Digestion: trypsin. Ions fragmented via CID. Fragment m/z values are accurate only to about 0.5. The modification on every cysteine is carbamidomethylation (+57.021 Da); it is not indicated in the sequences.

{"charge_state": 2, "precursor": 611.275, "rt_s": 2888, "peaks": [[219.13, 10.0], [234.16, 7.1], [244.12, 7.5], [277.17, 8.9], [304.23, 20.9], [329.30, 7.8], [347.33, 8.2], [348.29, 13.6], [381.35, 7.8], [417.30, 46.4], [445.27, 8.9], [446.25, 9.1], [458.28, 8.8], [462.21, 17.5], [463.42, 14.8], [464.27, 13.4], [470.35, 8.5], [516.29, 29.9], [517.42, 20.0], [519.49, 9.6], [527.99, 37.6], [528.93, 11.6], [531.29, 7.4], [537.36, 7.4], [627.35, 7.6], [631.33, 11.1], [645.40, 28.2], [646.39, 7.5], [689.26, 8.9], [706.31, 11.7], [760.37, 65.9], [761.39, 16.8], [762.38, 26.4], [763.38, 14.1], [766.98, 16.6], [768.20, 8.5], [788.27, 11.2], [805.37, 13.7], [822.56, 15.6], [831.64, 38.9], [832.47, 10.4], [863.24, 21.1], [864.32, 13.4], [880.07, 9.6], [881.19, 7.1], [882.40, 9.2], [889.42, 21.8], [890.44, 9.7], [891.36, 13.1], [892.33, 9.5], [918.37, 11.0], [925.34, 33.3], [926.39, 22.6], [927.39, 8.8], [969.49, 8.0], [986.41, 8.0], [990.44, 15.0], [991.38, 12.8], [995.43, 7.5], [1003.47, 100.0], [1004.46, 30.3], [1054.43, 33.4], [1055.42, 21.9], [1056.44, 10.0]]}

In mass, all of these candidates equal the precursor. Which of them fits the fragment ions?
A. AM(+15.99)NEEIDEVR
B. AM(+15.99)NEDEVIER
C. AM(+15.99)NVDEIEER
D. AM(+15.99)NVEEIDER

AM(+15.99)NEDEVIER, labeled B. Matched b and y ions per candidate: 7 for A, 13 for B, 6 for C and 6 for D.

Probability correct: 99%
Peak annotations: 1003.47 (y8), 760.37 (y6), 417.30 (y3), 1004.46 (y8 13C), 516.29 (y4), 645.40 (y5), 889.42 (y7), 304.23 (y2), 462.21 (b4), 761.39 (y6 13C), 805.37 (b7), 706.31 (b6), 788.27 (b7-NH3), 918.37 (b8), 219.13 (b2), 890.44 (y7 13C), 445.27 (b4-NH3 or y7++), 689.26 (b6-NH3), 986.41 (y8-NH3), 627.35 (y5-H2O), 646.39 (y5 13C)